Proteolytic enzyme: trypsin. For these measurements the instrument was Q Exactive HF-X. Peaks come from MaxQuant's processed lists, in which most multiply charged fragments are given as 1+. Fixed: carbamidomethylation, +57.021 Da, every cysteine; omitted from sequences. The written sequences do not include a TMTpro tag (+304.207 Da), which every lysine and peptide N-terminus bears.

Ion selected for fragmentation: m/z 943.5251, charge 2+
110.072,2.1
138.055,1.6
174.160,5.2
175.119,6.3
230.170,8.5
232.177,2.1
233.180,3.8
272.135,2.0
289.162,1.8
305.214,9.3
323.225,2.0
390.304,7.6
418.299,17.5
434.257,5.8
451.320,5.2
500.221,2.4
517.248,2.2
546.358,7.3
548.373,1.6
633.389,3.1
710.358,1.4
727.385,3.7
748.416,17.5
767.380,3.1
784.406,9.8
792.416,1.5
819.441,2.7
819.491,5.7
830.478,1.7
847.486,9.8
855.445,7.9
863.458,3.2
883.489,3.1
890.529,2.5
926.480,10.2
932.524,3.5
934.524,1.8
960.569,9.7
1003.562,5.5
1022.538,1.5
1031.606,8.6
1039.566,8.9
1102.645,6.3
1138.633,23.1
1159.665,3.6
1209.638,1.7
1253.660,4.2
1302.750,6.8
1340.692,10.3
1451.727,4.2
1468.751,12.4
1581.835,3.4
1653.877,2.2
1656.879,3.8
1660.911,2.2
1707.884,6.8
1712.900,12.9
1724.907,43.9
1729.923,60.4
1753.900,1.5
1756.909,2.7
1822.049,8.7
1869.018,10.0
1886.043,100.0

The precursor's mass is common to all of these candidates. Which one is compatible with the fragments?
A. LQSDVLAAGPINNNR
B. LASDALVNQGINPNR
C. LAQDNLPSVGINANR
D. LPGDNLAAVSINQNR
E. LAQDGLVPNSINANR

Option A. The matched b and y ions number 21 for A, 4 for B, 4 for C, 4 for D and 4 for E.

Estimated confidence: 99%
Peaks accounted for: p at 1886.04 | y11 at 1138.63 | b1 at 418.30 | b4 at 748.42 | y14 at 1468.75 | y13 at 1340.69 | y9 at 926.48 | y7 at 784.41 | b5 at 847.49 | b6 at 960.57 | tag ion at 305.21 | y10 at 1039.57 | b7 at 1031.61 | y8 at 855.45 | a1 at 390.30 | b2 at 546.36 | b8 at 1102.65 | y1 at 175.12 | a5 at 819.49 | y14-NH3 at 1451.73 | y12 at 1253.66 | y6 at 727.39 | b9 at 1159.67 | b3 at 633.39 | y7-NH3 at 767.38 | y4-NH3 at 500.22 | y4 at 517.25 | y2-NH3 at 272.14 | p-H2O++ at 934.52 | y2 at 289.16 | y10-NH3 at 1022.54 | y6-NH3 at 710.36